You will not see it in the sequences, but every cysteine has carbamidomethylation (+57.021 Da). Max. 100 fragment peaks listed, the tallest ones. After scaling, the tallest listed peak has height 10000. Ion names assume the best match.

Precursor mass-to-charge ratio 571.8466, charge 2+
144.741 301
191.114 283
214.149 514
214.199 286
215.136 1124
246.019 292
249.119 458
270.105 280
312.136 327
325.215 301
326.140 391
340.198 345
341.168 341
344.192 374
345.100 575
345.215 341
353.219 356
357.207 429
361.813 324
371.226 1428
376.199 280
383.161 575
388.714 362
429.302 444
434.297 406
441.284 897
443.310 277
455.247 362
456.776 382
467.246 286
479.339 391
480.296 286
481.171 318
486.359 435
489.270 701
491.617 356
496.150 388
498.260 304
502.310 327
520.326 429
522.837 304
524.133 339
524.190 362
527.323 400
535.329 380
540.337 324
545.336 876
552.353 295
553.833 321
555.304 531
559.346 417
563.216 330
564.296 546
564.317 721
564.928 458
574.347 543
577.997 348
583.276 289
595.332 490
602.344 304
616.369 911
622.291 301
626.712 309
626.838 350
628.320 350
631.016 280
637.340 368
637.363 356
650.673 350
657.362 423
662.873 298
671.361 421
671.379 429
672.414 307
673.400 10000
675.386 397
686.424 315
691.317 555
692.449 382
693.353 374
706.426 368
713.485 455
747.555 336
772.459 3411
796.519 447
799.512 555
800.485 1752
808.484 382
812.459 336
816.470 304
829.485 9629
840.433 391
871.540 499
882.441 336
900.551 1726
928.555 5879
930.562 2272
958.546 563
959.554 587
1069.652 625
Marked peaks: [(545.336, "y5"), (616.369, "y6"), (673.400, "y7"), (772.459, "y8"), (829.485, "y9"), (928.555, "y10"), (215.136, "b2"), (371.226, "b4"), (527.323, "b6"), (441.284, "y4-NH3"), (812.459, "y9-NH3"), (353.219, "b4-H2O")]
Interpretation: TLVGVGASLGLR
Certainty: almost certain, 99%
Close rivals: none close
Chemical formula: C50H91N15O15; Calculated monoisotopic mass: 1141.6819 Da; Precursor error: -2.9 ppm; Intensity explained: 48%; Cleavages seen: 6 of 11; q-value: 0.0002; Protein: Thymidine phosphorylase (TYMP, P19971); Taxon: Homo sapiens; Precursor neutral mass: 1141.679 Da

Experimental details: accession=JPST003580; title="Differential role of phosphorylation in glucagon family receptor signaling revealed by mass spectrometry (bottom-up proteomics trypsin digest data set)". Sampled organism(s): Homo sapiens. Recorded for this sample: strain: FreeStyle 293-F; material: cells; treatment: vehicle (DMSO); time: 10 min. The enzyme used for digestion was trypsin.